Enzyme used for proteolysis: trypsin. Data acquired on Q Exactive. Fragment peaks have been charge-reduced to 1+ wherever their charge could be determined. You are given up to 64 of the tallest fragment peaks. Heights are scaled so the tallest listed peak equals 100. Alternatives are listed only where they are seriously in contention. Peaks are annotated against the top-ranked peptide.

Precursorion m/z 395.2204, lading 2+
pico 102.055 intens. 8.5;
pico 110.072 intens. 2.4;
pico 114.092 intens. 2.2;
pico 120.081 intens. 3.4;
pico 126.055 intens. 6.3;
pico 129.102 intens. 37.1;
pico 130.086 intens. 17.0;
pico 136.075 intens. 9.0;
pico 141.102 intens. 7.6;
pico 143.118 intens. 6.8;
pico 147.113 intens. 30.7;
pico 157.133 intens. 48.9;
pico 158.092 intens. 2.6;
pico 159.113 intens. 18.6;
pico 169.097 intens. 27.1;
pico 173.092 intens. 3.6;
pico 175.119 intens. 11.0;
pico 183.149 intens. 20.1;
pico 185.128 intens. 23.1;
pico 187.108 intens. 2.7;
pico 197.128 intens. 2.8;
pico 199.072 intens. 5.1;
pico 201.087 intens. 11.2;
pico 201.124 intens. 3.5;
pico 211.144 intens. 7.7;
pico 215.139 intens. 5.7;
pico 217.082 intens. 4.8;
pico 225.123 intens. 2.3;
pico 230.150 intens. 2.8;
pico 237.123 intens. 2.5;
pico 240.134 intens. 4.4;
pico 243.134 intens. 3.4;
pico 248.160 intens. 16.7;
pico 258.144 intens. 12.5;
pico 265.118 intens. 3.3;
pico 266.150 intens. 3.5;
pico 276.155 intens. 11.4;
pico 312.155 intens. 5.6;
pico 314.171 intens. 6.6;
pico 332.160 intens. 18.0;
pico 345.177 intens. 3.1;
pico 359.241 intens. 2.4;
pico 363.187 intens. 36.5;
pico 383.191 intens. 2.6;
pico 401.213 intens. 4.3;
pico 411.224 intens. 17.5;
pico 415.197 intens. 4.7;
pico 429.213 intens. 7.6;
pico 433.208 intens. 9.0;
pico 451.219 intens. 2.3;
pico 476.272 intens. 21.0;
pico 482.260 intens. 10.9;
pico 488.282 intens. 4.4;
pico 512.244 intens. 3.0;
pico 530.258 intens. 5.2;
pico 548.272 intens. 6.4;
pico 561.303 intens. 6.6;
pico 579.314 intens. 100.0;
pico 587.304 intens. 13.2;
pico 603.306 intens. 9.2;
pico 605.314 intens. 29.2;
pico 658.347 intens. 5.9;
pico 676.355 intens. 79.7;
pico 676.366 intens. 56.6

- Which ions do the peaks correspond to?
  147.113 -> y1 +K; 276.155 -> y2 +E; 363.187 -> y3 +S; 476.272 -> y4 +L; 605.314 -> y5 +E; 676.355 -> y6 +A; 185.128 -> b2 +LA; 314.171 -> b3 +E; 129.102 -> y1-H2O; 130.086 -> y1-NH3; 258.144 -> y2-H2O; 345.177 -> y3-H2O; 587.304 -> y5-H2O; 157.133 -> a2; 102.055 -> imm E

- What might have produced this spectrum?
  LAELSEK
ID confidence: 0.99

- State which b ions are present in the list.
  b2 and b3.

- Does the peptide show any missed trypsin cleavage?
  No, none.

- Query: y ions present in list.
  y1, y2, y3, y4, y5 and y6.